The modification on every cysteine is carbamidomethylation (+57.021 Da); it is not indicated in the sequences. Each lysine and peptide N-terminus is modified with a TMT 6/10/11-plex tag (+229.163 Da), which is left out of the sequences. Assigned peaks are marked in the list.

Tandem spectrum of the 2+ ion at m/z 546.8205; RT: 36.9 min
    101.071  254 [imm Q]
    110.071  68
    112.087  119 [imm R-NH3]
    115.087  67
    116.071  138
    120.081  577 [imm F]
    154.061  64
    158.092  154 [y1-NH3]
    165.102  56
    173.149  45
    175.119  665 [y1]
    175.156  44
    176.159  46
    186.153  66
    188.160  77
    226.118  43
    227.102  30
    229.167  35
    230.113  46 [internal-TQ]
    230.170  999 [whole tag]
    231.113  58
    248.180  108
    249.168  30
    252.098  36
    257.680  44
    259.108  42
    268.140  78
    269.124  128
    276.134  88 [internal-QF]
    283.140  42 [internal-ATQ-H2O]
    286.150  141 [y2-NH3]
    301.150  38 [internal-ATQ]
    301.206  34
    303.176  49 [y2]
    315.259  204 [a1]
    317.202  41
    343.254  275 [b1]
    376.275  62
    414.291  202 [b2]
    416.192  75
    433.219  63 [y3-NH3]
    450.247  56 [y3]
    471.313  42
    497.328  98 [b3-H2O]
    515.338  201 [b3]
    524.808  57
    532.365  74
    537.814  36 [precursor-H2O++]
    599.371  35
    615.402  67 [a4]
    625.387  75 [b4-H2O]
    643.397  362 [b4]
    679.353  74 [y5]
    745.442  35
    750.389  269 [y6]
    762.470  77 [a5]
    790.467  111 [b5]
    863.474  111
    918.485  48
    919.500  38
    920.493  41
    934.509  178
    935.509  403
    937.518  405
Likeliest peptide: IATQFQR, 0.99
Calculated monoisotopic mass: 1091.6290 Da | Mass error: -2.4 ppm | Intensity explained: 64% | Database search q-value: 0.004 | Species: Oreochromis niloticus | Observed mass: 1091.626 Da | Stretches of unproven order: none

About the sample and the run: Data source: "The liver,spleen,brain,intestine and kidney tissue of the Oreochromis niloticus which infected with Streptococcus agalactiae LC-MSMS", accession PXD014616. Taxon: Oreochromis niloticus niloticus. Conditions of this sample: fraction: 10. Protease: trypsin. MS2 spectra: HCD, acquired on Q Exactive.